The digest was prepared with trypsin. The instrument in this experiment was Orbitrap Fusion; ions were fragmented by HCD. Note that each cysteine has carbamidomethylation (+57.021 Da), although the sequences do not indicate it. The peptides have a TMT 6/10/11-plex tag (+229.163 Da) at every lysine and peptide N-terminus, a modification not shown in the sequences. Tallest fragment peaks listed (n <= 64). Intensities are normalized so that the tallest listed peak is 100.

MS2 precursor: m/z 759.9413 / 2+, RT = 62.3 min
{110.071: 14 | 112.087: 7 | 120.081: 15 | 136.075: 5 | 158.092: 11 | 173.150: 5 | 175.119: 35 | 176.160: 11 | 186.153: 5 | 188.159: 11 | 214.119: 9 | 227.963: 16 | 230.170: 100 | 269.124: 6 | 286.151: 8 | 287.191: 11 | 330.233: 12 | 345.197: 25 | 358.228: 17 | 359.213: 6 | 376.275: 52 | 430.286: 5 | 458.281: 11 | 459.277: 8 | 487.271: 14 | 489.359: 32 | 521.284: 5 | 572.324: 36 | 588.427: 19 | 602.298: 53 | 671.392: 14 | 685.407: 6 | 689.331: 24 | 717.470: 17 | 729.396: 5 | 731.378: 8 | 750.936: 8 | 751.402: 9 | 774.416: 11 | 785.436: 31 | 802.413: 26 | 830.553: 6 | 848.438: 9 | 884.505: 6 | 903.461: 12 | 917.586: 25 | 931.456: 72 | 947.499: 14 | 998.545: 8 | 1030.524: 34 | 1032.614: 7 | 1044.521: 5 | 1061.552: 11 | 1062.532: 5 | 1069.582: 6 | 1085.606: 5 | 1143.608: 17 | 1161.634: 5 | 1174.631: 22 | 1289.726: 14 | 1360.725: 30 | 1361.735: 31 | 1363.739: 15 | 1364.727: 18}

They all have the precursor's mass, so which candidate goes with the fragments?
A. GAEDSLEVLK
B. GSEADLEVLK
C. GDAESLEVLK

Chosen: A (GAEDSLEVLK).

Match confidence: 0.99
Peak annotations: 230.170 tag ion, 931.456 b7, 602.298 b4, 376.275 y1, 572.324 y8-H2O^2, 1030.524 b8, 489.359 y2, 802.413 b6, 917.586 y6, 689.331 b5, 588.427 y3, 358.228 b2, 1143.608 b9, 717.470 y4, 487.271 b3, 330.233 a2, 903.461 a7, 287.191 b1, 774.416 a6, 750.936 p-H2O^2, 459.277 a3, 1032.614 y7, 830.553 y5